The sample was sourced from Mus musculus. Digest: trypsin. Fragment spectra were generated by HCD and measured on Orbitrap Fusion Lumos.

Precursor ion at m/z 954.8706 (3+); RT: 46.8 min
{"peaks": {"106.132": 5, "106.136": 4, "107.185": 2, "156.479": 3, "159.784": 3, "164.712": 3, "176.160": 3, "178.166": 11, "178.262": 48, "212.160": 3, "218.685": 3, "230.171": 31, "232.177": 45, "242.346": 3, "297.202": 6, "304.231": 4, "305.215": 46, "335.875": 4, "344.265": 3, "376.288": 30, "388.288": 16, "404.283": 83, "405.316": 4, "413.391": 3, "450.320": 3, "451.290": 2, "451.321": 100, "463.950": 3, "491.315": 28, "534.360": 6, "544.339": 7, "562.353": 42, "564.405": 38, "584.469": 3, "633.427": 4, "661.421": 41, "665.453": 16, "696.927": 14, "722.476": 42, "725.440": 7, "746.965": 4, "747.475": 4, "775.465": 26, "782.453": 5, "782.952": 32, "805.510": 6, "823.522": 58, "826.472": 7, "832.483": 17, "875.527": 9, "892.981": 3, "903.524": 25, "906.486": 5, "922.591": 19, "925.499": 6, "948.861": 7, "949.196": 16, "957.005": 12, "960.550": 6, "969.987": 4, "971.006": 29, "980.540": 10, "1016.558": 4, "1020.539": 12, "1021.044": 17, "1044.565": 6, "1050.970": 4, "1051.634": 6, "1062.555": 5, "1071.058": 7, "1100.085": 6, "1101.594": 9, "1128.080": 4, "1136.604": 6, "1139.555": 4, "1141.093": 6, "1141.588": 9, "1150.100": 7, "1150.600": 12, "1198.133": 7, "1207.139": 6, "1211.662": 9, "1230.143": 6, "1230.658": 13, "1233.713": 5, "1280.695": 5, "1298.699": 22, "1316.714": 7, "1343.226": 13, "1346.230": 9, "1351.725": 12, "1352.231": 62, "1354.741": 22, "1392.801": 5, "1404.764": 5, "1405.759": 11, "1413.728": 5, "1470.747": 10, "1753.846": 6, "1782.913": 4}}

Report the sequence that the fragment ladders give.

At charge 3+, a precursor m/z of 954.8706 gives a neutral mass of 2861.590 Da.

y series (read from the C-terminus; start 19.018, water plus a proton):
y1 451.321: +432.303 = K(+304.21)
y2 564.405: +113.084 = L/I
y3 665.453: +101.048 = T
y4 722.476: +57.023 = G
y5 823.522: +101.046 = T
y6 922.591: +99.069 = V
y7 1051.634: +129.043 = E
y8 1211.662: +160.028 = C(+57.02)
y9 1298.699: +87.037 = S
y10 1413.728: +115.029 = D
y11 1470.747: +57.019 = G
The gap from the last y ion to the whole peptide (MH+) is 1391.85, which corresponds to a stretch that the mass alone does not identify

The b series is read from the N-terminus and starts from a proton (1.007):
b1 404.283: +403.276 = V with the terminal +304.21
b2 491.315: +87.032 = S
b3 562.353: +71.038 = A
b4 661.421: +99.068 = V
b5 775.465: +114.044 = N
b6 832.483: +57.018 = G
b7 903.524: +71.041 = A
b8 960.550: +57.026 = G

Between the cleavages of b 960.550 and y 1470.747, by the precursor mass: 432.31 = K(+304.21)

With a calculated mass of 2861.574 Da, [TMTpro]-VSAVNGAGK[TMTpro]GDSC[Carbamidomethyl]EVTGTIK[TMTpro] is the matched peptide. The masses do not tell L from I, so that choice is not read from the ladders.

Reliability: firm, 99%
Identified fragments: y1 at 451.321, y2 at 564.405, y3 at 665.453, y4 at 722.476, y5 at 823.522, y6 at 922.591, y7 at 1051.634, y8 at 1211.662, y9 at 1298.699, y10 at 1413.728, y11 at 1470.747, y13²⁺ at 980.540, y15²⁺ at 1044.565, y16²⁺ at 1101.594, b1 at 404.283, b2 at 491.315, b3 at 562.353, b4 at 661.421, b5 at 775.465, b6 at 832.483, b7 at 903.524, b8 at 960.550, b9²⁺ at 696.927, b10²⁺ at 725.440, b11²⁺ at 782.952, b12²⁺ at 826.472, b13²⁺ at 906.486, b14²⁺ at 971.006, b15²⁺ at 1020.539, b16²⁺ at 1071.058, b18²⁺ at 1150.100, y5-H2O at 805.510, y9-H2O at 1280.695, b3-H2O at 544.339, b16-NH3²⁺ at 1062.555, b18-H2O²⁺ at 1141.093, b18-NH3²⁺ at 1141.588, b19-NH3²⁺ at 1198.133, a1 at 376.288, a3 at 534.360, a4 at 633.427, a5 at 747.475, a7 at 875.527, prec-H2O³⁺ at 948.861, prec-NH3³⁺ at 949.196, tag ion at 305.215, b15²⁺ M+1 at 1021.044, b18²⁺ M+1 at 1150.600